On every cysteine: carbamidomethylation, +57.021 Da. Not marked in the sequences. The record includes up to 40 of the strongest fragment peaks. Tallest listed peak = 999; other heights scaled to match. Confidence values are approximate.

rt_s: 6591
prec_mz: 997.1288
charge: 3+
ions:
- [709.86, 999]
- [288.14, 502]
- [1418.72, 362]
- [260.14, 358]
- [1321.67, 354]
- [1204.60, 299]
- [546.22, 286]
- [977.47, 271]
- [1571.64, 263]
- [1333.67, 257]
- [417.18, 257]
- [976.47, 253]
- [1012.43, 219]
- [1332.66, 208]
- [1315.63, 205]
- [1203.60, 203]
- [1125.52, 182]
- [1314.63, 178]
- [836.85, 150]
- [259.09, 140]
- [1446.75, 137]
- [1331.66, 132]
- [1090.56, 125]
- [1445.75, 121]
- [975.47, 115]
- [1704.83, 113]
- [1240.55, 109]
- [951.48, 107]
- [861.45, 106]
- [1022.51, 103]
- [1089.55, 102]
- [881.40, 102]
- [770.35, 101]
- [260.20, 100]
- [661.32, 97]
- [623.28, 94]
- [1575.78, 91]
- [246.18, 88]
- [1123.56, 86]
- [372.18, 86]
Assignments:
y2 +IK: 260.20
y8: 951.48
y9 +A: 1022.51
y10 +T: 1123.56
y12 +PT: 1321.67
y12++: 661.32
y13 +P: 1418.72
y13++: 709.86
b8: 881.40
b9 +M: 1012.43
b10 +I: 1125.52
b11 +D: 1240.55
b14 +GCN: 1571.64
int MIDG: 417.18
Best match: GLHGELCNMIDGCNPPTTADDAYNLIK
Confidence: good, 90%
Elemental formula: C125H197N35O44S3 | Theoretical neutral mass: 2988.3416 Da | Error: +7.7 ppm | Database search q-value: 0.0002 | Source protein: NodB homology domain-containing protein (NEMVEDRAFT_v1g140878, A7T0W4) | Neutral mass: 2988.365 Da | Order not shown by the fragments: G1-N8, G12-N14, P16-T17, D20-L25, I26-K27

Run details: The biological material was derived from Nematostella vectensis. The sample: material: whole polyps (3 females pooled); strain: North Carolina population; treatment: control (20 °C, normal conditions). Proteins were proteolysed with trypsin. Mass spectrometer: Q Exactive. Fragmentation method: HCD.